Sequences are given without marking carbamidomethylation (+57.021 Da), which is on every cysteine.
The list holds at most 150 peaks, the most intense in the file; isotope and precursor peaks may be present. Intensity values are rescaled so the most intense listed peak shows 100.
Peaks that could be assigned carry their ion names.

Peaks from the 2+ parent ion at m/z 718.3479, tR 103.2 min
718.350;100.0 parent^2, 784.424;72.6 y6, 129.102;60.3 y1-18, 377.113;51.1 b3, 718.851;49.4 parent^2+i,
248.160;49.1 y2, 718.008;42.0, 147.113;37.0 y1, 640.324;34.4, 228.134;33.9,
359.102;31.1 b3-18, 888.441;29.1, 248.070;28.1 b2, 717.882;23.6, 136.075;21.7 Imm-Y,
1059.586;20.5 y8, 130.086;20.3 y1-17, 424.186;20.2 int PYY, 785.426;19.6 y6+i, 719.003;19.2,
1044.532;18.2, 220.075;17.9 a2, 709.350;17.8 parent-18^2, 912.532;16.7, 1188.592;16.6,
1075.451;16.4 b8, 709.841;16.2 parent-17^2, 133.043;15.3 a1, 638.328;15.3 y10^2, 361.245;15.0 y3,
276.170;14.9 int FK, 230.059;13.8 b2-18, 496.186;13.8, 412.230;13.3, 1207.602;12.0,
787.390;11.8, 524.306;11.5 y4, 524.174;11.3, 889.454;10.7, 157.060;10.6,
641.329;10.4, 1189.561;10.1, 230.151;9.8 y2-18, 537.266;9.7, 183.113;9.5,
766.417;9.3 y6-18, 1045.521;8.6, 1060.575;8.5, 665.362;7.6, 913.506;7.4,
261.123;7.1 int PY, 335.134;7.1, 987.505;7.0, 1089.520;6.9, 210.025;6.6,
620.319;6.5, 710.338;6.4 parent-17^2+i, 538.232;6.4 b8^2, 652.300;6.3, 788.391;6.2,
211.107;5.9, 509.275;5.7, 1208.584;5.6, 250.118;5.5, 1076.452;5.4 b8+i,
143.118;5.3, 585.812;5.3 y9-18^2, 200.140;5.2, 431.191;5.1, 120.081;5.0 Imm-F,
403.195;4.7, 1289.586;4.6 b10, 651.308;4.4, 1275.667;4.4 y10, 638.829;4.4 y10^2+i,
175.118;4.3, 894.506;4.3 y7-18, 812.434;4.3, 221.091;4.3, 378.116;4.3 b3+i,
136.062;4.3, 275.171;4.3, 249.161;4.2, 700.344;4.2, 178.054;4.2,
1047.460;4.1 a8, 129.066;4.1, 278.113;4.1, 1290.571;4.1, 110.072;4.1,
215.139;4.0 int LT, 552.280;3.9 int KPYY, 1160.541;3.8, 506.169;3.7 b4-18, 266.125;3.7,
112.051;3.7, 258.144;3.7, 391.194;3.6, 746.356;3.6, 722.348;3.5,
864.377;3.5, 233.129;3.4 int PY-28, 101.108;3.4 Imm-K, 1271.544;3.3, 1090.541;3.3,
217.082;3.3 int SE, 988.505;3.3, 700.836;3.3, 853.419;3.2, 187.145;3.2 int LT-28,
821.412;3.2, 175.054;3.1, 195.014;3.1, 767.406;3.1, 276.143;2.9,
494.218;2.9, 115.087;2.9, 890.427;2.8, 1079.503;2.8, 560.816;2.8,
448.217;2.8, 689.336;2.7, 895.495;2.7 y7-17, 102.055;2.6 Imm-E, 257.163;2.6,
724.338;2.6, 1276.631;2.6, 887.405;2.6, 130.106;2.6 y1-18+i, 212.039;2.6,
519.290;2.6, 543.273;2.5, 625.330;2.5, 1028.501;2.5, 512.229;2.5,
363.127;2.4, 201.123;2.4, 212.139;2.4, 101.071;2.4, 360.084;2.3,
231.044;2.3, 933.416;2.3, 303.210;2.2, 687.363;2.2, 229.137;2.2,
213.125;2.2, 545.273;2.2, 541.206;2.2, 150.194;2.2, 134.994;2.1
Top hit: CSEFKPYYLTK, 0.99
Modified residues: only the fixed ones; Explained intensity: 56%; Protein: HTH-type transcriptional regulator SarR (sarR, Q7A2M3); Location: 57-67; Species: Staphylococcus aureus

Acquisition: Species: Staphylococcus aureus. Sample details: material: cytoplasmic proteins; method: label-free nanoLC-MS/MS. Cleaved with trypsin.